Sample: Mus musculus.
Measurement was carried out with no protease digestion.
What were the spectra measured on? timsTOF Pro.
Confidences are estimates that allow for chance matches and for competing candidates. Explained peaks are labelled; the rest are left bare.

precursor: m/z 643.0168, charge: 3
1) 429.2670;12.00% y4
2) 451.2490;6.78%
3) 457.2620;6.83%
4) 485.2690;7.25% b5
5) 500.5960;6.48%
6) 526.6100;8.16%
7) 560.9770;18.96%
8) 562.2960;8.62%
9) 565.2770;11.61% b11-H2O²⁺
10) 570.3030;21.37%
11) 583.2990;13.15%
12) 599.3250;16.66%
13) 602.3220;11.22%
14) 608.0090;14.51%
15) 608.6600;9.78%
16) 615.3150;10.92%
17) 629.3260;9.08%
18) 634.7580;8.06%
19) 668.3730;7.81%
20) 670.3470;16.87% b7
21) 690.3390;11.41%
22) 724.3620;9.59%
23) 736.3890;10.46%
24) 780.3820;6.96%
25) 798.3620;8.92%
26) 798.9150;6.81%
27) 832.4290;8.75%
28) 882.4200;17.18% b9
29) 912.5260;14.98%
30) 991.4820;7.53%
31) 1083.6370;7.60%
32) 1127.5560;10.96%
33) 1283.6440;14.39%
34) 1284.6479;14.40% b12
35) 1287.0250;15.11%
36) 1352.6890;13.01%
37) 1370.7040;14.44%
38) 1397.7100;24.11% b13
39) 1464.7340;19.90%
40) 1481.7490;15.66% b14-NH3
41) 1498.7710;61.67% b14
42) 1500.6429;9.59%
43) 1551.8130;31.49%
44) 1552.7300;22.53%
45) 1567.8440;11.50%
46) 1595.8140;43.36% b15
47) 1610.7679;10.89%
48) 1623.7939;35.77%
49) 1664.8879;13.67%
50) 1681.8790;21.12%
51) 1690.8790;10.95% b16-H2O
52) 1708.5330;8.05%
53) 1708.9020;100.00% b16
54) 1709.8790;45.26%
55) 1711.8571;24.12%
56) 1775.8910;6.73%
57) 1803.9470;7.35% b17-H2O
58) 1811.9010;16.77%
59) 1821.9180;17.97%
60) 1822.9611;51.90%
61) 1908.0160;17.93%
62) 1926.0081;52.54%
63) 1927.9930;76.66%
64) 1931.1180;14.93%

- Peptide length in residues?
  The peptide has 18 residues.

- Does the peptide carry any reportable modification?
  Modifications to report: none.

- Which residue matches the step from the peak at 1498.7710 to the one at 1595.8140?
  The gap amounts to 97.0430; the matching residue is proline (P) at residue mass 97.0528.

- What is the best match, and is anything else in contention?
  - KGADINAPDKHHITPLLS (99%)

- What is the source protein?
  Myotrophin (Mtpn, P62774), residues 57 to 74.